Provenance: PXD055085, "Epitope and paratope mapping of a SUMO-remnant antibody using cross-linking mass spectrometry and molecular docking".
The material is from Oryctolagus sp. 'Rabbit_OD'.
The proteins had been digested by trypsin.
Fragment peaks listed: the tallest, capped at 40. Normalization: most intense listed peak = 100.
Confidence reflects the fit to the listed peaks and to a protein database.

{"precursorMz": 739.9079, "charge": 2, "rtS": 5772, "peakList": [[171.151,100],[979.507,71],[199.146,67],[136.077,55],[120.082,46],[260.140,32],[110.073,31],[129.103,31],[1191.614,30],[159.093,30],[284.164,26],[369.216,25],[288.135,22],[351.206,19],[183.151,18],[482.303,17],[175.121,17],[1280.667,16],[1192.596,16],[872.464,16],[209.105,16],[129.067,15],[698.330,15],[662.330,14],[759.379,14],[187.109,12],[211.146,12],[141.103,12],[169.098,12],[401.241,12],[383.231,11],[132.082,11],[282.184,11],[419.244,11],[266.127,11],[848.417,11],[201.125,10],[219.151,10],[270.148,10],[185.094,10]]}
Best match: VVSTLPIAHQDWL
Assignment confidence: 60%
Observed mass: 1477.801 Da
Fragment annotation: y5 = 698.330, y8 = 979.507, y11 = 1280.667, b2 = 199.146, b4-18 = 369.216, b5-18 = 482.303, a2 = 171.151, internal-VS-18 = 169.098, internal-LP-28 = 183.151, internal-VS = 187.109, internal-AH = 209.105, internal-LP = 211.146, internal-HQ = 266.127, internal-PIA = 282.184, internal-VSTL = 401.241, internal-PIAHQD = 662.330, imm(H) = 110.073, imm(W) = 159.093